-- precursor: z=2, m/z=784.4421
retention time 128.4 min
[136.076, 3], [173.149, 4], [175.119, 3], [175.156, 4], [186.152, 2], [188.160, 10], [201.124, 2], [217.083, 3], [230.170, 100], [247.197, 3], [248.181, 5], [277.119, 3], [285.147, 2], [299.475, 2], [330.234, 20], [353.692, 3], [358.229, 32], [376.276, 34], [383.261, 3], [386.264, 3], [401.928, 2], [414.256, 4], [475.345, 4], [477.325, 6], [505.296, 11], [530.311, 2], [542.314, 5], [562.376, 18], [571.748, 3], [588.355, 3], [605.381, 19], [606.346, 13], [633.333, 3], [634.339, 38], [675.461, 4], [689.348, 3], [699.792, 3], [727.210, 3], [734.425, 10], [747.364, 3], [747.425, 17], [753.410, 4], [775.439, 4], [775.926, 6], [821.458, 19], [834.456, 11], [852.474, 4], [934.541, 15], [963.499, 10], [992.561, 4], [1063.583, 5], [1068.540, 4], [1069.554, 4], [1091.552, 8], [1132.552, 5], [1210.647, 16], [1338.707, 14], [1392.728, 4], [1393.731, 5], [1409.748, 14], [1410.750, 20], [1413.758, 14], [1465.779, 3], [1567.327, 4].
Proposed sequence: [+229.1629]-QFELSEQTK[+229.1629], very high, 99%
Chemical formula: C64[13C]8H116N14[15N]2O22
Calculated mass: 1566.8659 Da
Share of listed intensity explained: 66%
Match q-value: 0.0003
Assigned peaks:
LS internal 201.124
SE internal 217.083
intact tag 230.170
FE internal 277.119
a1 330.234
b1 358.229
y1 376.276
y2 477.325
b2 505.296
y3-NH3 588.355
y3 605.381
a3 606.346
b3 634.339
y4 734.425
b4 747.425
precursor-H2O²⁺ 775.439
precursor-NH3²⁺ 775.926
y5 821.458
b5 834.456
y6 934.541
b6 963.499
y7 1063.583
b7 1091.552
y8 1210.647

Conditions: organism=Homo sapiens. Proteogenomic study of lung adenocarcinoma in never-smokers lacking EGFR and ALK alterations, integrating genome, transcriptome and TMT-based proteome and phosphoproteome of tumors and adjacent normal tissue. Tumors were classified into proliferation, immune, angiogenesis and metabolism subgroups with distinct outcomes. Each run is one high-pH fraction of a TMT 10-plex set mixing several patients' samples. The sample: material: lung tissue; clinical group: never-smoker lung adenocarcinoma without EGFR or ALK alteration; extract: tryptic peptides, high-pH reversed-phase fraction, global proteome; fraction: 12. The protease here was trypsin. Acquisition details: instrument Q Exactive, fragmentation HCD.